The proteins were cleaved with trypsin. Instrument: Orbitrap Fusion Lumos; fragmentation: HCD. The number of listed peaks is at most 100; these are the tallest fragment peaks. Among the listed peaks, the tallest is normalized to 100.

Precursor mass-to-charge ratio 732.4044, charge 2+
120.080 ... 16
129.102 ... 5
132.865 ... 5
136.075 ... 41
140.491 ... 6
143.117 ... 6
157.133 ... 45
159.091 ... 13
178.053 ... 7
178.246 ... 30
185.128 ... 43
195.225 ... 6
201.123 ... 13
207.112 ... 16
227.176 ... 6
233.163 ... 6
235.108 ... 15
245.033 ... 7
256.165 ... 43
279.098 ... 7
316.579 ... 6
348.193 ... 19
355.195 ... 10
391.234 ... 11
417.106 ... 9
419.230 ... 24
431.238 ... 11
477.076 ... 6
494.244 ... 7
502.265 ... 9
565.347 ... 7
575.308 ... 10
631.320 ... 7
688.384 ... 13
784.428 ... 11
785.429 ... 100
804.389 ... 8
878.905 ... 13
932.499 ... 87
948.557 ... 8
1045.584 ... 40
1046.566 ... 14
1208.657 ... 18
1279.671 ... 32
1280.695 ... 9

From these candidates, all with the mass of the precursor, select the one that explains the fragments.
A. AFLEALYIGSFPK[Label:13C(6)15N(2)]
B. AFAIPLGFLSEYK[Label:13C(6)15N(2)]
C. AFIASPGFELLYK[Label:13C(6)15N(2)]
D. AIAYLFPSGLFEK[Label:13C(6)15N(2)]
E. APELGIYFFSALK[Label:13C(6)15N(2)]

D, that is, AIAYLFPSGLFEK[Label:13C(6)15N(2)]. Matched b and y ions stand at 0 for A, 0 for B, 0 for C, 10 for D and 0 for E.

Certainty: 99%
Marked peaks:
431.238	y3
688.384	y6
785.429	y7
932.499	y8
1045.584	y9
1208.657	y10
1279.671	y11
185.128	b2
256.165	b3
419.230	b4
157.133	a2
391.234	a4
207.112	int AY-CO
235.108	int AY
348.193	int IAY
355.195	int PSGL
502.265	int PSGLF
120.080	imm(F)
136.075	imm(Y)